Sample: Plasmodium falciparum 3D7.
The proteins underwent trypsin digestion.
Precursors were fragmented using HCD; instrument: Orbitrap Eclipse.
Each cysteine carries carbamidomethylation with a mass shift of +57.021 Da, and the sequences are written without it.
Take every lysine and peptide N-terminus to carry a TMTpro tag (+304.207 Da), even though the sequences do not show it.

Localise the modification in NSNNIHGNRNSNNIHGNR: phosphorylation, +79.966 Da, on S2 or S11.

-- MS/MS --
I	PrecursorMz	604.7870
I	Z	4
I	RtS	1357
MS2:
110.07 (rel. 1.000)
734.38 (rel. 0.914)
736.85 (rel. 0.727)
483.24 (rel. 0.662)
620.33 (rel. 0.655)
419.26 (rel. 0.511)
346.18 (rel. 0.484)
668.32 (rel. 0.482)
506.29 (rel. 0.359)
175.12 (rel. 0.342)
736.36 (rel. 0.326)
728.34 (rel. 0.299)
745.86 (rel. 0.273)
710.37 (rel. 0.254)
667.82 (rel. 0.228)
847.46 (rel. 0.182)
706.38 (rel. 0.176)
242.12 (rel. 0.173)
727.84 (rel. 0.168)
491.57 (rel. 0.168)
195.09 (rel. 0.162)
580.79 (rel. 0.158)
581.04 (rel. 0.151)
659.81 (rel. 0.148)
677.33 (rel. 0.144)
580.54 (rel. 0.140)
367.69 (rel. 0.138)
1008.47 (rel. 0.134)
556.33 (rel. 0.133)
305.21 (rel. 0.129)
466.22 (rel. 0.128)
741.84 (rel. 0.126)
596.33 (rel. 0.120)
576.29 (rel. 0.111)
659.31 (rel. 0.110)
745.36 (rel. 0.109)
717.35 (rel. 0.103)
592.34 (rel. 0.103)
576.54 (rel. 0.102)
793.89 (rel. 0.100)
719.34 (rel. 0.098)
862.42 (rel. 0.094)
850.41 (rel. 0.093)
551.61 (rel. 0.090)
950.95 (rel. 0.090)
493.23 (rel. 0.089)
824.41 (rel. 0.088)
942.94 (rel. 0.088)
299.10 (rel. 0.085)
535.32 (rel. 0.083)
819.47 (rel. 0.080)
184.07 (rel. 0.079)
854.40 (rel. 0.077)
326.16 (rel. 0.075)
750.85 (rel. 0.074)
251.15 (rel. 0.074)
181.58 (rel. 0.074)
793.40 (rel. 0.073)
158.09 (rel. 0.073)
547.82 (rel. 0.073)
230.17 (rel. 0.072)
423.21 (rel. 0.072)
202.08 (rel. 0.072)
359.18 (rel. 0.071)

b2+ at 506.29, b3+ at 620.33 and b4+ at 734.38 will fit S11 but will not fit S2. Site = S11; peptide = NSNNIHGNRNS[Phospho]NNIHGNR.

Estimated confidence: very high
Interpreted peaks:
175.12 → y1+
346.18 → y3+
483.24 → y4+
242.12 → y4++
596.33 → y5+
710.37 → y6+
824.41 → y7+
419.26 → b1+
506.29 → b2+
620.33 → b3+
734.38 → b4+
847.46 → b5+
158.09 → y1-NH3+
466.22 → y4-NH3+
667.82 → y12-H3PO4++
736.36 → y13-H3PO4++
717.35 → b4-NH3+
592.34 → a3+
706.38 → a4+
819.47 → a5+
184.07 → int(SN-H2O)
195.09 → int(HG)
202.08 → int(SN)
251.15 → int(IH)
110.07 → imm H
305.21 → whole tag